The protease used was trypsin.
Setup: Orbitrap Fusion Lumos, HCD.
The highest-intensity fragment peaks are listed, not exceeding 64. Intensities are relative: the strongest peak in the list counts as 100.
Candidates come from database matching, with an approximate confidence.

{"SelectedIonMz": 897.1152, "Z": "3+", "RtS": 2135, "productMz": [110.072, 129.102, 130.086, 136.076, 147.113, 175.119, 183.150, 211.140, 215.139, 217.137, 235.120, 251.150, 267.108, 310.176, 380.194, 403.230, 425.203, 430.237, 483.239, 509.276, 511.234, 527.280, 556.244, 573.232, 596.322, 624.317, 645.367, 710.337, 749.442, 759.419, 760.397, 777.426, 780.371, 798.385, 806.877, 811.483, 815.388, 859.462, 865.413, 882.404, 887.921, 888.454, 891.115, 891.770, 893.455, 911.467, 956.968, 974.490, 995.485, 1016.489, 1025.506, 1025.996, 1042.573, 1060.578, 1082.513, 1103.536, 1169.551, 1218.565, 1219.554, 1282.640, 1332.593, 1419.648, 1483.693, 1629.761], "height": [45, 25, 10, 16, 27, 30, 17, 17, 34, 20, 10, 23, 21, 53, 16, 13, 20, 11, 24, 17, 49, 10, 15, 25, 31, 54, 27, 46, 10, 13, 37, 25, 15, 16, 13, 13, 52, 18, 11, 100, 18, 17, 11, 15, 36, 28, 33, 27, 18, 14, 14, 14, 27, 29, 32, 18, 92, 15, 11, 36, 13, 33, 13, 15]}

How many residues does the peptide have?
24 residues long.

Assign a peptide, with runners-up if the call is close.
EIGNLLHPSVPISNDEDVDNKVER
Assignment confidence: very strong
Close rivals: none close

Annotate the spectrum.
110.072 -> H immonium; 175.119 -> y1; 215.139 -> a2; 403.230 -> y3; 430.237 -> y7 2+; 509.276 -> b5-H2O; 527.280 -> b5; 645.367 -> y5; 759.419 -> b7-H2O; 760.397 -> y6; 777.426 -> b7; 806.877 -> y14-NH3 2+; 815.388 -> y14 2+; 859.462 -> y7; 891.115 -> parent-H2O 3+; 956.968 -> y17 2+; 974.490 -> y8; 1016.489 -> y18-H2O 2+; 1025.506 -> y18 2+; 1042.573 -> b10-H2O; 1060.578 -> b10; 1103.536 -> y9; 1218.565 -> y10; 1332.593 -> y11; 1419.648 -> y12; 1629.761 -> y14

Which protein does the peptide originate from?
Serine--tRNA ligase, cytoplasmic (SARS1, P49591), residues 134 to 157.